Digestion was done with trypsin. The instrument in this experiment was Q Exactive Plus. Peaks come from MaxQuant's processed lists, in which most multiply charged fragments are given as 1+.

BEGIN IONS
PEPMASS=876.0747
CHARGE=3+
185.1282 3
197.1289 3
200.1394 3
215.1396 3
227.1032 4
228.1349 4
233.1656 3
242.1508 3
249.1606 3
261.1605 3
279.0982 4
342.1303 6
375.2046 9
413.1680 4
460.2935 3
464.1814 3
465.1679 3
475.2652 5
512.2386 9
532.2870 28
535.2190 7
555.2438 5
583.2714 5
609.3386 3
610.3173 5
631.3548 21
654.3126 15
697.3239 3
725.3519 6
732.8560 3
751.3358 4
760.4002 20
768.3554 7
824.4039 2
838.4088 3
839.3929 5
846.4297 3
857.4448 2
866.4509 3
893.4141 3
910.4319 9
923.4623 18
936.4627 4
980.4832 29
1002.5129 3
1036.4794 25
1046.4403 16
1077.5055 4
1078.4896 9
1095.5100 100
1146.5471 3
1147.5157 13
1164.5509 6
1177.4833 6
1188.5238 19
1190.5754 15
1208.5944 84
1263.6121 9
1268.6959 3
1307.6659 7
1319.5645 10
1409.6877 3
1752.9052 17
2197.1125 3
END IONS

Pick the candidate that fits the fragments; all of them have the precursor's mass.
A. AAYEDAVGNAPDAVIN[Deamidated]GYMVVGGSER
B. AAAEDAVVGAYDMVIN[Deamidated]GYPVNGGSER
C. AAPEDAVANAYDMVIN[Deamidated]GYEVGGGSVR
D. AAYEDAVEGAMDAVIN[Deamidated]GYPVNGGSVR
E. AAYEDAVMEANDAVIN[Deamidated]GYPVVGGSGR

Option C, AAPEDAVANAYDMVIN[Deamidated]GYEVGGGSVR. Series b and y, matched ions: 0 for A, 1 for B, 16 for C, 1 for D and 2 for E.

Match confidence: high, 99%
Peak annotations:
m/z 475.2652: y5
m/z 532.2870: y6
m/z 631.3548: y7
m/z 760.4002: y8
m/z 923.4623: y9
m/z 980.4832: y10
m/z 1095.5100: y11
m/z 1208.5944: y12
m/z 1307.6659: y13
m/z 555.2438: b6
m/z 654.3126: b7
m/z 725.3519: b8
m/z 839.3929: b9
m/z 910.4319: b10
m/z 1188.5238: b12
m/z 1319.5645: b13
m/z 1077.5055: y11-H2O
m/z 1078.4896: y11-NH3
m/z 1190.5754: y12-H2O
m/z 227.1032: int PE
m/z 242.1508: int AVA
m/z 279.0982: int YD
m/z 342.1303: int PED
m/z 413.1680: int APED
m/z 464.1814: int NAYD
m/z 512.2386: int PEDAV
m/z 583.2714: int PEDAVA